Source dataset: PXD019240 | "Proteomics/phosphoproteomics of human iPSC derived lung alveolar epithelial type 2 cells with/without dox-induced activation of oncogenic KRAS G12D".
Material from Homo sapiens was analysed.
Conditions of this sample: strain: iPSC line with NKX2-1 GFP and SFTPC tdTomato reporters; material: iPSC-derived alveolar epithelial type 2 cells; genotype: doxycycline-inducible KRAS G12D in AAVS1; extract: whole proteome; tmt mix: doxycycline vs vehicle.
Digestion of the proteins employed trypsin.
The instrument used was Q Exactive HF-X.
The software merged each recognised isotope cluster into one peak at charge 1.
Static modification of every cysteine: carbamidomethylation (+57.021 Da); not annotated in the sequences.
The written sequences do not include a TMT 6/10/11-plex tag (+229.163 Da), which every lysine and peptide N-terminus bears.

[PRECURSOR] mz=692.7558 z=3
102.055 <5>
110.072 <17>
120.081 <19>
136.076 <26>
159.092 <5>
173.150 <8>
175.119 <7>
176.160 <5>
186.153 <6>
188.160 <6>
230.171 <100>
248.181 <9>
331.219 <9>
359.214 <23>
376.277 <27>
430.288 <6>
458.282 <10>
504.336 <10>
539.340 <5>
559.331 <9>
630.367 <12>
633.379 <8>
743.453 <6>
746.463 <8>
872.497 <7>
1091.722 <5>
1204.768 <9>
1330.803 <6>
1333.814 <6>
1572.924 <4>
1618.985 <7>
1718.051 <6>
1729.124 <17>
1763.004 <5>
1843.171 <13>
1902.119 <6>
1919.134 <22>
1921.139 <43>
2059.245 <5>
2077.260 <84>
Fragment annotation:
  376.277 y1
  504.336 y2
  633.379 y3
  746.463 y4
  1204.768 y6
  1333.814 y7
  1618.985 y10
  1718.051 y11
  359.214 b1
  458.282 b2
  559.331 b3
  630.367 b4
  743.453 b5
  872.497 b6
  1330.803 b8
  1572.924 b10
  331.219 a1
  430.288 a2
  102.055 immonium E
  230.171 tag ion
Ranked matches:
  EVTAIETKLEQK 99%
Calculated monoisotopic mass: 2075.2447 Da | Precursor error: +0.4 ppm | Cleavages seen: 10 of 11 | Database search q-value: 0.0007 | Protein match: Structural maintenance of chromosomes protein 1A (SMC1A, Q14683) | Taxon: Homo sapiens